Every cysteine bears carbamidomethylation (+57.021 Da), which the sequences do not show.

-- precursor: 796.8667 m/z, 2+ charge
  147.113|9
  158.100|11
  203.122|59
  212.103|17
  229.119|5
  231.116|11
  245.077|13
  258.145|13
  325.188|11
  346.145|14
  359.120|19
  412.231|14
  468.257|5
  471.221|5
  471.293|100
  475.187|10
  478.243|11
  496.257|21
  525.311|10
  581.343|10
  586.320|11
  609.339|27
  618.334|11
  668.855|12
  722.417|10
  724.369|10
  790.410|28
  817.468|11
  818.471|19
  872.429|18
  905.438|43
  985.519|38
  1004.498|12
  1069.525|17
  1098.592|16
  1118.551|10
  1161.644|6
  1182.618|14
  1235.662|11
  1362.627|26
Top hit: MVDENVN[Deamidated]GFDPNIK - 0.99
Monoisotopic mass: 1591.7188 Da; Error: +0.0 ppm; Bond coverage: 9 of 13; Precursor neutral mass: 1591.719 Da; Order not fixed by the main ion series: M1-V2, G8-F9, P11-I13
Fragment ions:
147.113	y1
471.293	y4
586.320	y5
790.410	y7
905.438	y8
1004.498	y9
1118.551	y10
1362.627	y12
231.116	b2
346.145	b3
475.187	b4
203.122	a2
212.103	internal-PN
245.077	internal-DE
325.188	internal-PNI
359.120	internal-DEN

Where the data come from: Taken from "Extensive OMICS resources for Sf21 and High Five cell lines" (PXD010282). Organisms in this study: Spodoptera frugiperda and Trichoplusia ni. Sample conditions: strain: High Five; material: cells; extract: tryptic peptides, high pH reversed-phase prefractionated; method: MaxQuant Andromeda peak list, HCD FTMS. The digestion used trypsin. Peaks come from MaxQuant's processed lists, in which most multiply charged fragments are given as 1+.